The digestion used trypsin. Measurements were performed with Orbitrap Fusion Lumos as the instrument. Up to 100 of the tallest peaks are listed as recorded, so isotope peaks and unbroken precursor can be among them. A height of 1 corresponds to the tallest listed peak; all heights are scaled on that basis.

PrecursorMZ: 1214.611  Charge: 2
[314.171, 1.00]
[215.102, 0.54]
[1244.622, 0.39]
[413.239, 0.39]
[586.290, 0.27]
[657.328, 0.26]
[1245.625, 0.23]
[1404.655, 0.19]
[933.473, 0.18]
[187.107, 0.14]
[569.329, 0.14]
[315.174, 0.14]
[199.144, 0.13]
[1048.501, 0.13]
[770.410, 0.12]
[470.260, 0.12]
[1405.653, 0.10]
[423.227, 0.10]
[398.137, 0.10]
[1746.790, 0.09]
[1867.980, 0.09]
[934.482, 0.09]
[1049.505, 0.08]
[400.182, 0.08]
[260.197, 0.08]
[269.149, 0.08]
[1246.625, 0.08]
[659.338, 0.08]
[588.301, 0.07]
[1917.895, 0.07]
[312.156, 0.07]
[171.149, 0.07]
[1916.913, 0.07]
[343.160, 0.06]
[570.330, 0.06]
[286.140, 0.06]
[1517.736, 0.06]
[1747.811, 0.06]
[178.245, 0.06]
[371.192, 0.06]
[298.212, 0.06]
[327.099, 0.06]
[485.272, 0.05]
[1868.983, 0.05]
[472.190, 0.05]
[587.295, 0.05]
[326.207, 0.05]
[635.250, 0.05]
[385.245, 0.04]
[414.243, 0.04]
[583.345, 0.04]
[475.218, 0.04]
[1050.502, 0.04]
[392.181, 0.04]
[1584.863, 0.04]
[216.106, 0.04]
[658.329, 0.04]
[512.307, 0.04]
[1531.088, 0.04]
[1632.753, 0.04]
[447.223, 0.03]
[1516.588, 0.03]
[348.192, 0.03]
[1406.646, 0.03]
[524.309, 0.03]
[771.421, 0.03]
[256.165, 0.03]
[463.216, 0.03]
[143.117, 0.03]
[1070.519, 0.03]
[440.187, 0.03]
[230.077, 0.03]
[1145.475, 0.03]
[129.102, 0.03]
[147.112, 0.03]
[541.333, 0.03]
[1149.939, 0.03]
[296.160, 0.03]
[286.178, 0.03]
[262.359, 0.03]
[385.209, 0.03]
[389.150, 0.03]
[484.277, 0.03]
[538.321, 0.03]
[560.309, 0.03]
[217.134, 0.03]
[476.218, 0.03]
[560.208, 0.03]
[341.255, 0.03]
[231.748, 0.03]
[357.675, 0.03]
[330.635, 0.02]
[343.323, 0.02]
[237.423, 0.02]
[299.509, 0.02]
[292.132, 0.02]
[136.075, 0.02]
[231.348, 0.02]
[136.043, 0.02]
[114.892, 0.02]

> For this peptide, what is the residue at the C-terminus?
K (lysine).

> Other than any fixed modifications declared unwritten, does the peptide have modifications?
Yes, record carbamidomethylation on C11 and dioxidation on M19.

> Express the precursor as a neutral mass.
Multiplying (m/z − 1.00728) by 2 gives a neutral mass of 2427.207 Da.

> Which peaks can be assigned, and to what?
147.112 y1 +K
260.197 y2 +L
423.227 y3 +M[Dioxidation]
586.290 y4 +Y
657.328 y5 +A
770.410 y6 +L
933.473 y7 +Y
1048.501 y8 +D
1244.622 y10 +PV
1404.655 y11 +C[Carbamidomethyl]
1517.736 y12 +L
1632.753 y13 +D
1916.913 y16 +GIN
215.102 b2 +DV
314.171 b3 +V
413.239 b4 +V
512.307 b5 +V
569.329 b6 +G
129.102 y1-H2O
296.160 b3-H2O
187.107 a2
286.178 a3
385.245 a4
541.333 a6
171.149 int(VV-CO)
199.144 int(VV)
230.077 int(ND)
256.165 int(VVG)
298.212 int(VVV)
312.156 int(PVD)
327.099 int(YM[Dioxidation])
343.160 int(IND)
348.192 int(YLA)
389.150 int(DLC[Carbamidomethyl])
392.181 int(DYL)
398.137 int(AYM[Dioxidation])
400.182 int(GIND)
440.187 int(YM[Dioxidation]L)
463.216 int(DYLA)
475.218 int(PVDY)
588.301 int(PVDYL)
659.338 int(PVDYLA)
136.075 imm(Y)
216.106 b2 13C
315.174 b3 13C
414.243 b4 13C
570.330 b6 13C
587.295 y4 13C
658.329 y5 13C
771.421 y6 13C
934.482 y7 13C
1049.505 y8 13C
1050.502 y8 13C2
1245.625 y10 13C
1246.625 y10 13C2
1405.653 y11 13C
1406.646 y11 13C2

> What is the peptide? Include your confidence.
DVVVVGINDLC[Carbamidomethyl]PVDYLAYM[Dioxidation]LK (high)